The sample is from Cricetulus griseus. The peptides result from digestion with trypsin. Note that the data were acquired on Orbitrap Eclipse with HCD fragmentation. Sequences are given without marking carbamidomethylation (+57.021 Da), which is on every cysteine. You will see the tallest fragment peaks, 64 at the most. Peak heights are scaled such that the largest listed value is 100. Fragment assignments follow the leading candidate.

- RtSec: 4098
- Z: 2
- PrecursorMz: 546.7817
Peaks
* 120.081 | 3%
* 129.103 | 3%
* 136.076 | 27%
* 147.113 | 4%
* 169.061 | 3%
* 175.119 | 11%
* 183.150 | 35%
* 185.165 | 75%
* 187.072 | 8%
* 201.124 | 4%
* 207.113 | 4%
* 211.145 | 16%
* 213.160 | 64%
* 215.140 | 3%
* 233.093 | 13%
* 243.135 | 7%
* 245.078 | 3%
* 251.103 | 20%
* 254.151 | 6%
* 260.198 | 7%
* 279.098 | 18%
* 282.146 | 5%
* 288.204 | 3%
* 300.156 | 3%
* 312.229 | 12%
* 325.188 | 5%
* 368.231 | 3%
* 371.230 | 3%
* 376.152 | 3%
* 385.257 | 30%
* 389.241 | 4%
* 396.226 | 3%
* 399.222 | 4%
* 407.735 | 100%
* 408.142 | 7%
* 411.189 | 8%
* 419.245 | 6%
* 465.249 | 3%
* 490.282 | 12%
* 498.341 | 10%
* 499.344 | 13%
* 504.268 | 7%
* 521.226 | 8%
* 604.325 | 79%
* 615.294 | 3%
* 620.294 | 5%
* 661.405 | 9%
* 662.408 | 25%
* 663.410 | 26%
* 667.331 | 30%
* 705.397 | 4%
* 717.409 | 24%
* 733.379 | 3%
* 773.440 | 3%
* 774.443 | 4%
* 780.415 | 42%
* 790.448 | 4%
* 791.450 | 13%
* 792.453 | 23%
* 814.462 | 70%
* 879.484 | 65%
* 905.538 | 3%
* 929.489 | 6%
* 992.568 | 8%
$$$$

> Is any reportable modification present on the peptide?
No modification to report.

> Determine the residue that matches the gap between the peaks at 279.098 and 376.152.
Here the gap is 97.054, a match for proline (P) with its residue mass of 97.053.

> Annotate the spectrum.
175.119 y1 +R
288.204 y2 +L
419.245 y3 +M
490.282 y4 +A
604.325 y5 +N
717.409 y6 +I
814.462 y7 +P
407.735 y7^2
929.489 y8 +D
465.249 y8^2
279.098 b2 +YD
376.152 b3 +P
399.222 y7-NH3^2
251.103 a2
325.188 PIN internal
396.226 PINA internal
136.076 Imm-Y

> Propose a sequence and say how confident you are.
YDPINAMLR
Posterior probability: 0.99

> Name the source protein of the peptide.
Growth hormone-inducible transmembrane protein (Ghitm, G3HLR4), residues 313 to 321.